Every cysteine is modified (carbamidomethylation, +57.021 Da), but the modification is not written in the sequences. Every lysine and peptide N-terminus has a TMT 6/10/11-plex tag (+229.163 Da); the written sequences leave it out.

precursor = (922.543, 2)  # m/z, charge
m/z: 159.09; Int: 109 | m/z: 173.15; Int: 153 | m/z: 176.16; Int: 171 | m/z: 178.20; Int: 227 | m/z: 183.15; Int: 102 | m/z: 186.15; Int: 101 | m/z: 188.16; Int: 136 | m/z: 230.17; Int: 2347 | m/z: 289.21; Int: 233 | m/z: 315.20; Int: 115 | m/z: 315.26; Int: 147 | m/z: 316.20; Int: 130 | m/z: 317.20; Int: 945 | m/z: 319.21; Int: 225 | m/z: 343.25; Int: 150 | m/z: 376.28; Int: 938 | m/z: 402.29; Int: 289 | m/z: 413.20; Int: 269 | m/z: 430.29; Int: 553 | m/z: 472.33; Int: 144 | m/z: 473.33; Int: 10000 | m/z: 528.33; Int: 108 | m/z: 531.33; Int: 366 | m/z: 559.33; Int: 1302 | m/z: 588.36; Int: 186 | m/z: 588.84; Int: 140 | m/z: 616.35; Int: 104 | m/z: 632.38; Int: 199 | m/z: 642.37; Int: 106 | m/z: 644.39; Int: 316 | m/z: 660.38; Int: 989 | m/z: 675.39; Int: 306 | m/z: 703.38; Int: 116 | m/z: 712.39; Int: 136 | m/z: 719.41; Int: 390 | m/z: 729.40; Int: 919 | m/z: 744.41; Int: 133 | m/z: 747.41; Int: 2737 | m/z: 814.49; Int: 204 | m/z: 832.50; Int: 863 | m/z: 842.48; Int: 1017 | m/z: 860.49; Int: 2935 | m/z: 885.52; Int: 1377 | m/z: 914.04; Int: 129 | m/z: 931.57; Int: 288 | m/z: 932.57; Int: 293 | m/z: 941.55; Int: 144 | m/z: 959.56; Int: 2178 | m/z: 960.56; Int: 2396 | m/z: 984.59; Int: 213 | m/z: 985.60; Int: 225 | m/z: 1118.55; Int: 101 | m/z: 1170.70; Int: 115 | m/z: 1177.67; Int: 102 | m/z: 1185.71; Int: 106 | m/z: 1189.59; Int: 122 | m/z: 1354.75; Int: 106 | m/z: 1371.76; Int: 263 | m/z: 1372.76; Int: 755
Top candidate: SLETSLVPLSDPK, secure
Mods: only the fixed ones; Formula: C77[13C]8H144N16[15N]2O26; Calculated mass: 1843.0708 Da; Share of listed intensity explained: 88%; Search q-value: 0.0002; Source protein: Galactokinase (Galk1, Q9R0N0); Protein positions: 205-217; Observed mass: 1843.071 Da; Stretches of unproven order: P8-L9
Assignments:
ion	m/z
y2+	473.33
b6+	860.49
b5+	747.41
b7+ iso1	960.56
whole tag	230.17
b7+	959.56
y6+	885.52
b3+	559.33
b6-H2O+	842.48
b4+	660.38
b1+	317.20
y1+	376.28
b5-H2O+	729.40
a6+	832.50
b2+	430.29
a5+	719.41
a3+	531.33
y4+	675.39
a7+ iso1	932.57
a2+	402.29
a7+	931.57
int(PLSD)	413.20
b11+	1371.76
a1+	289.21
y7+ iso1	985.60
y7+	984.59
a4+	632.38
y3+	588.36
b7-H2O+	941.55
b4-H2O+	642.37

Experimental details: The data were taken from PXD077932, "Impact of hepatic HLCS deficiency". The biological material was derived from Mus musculus. Proteins were proteolysed with trypsin. MS2 spectra: HCD, acquired on Orbitrap Fusion Lumos.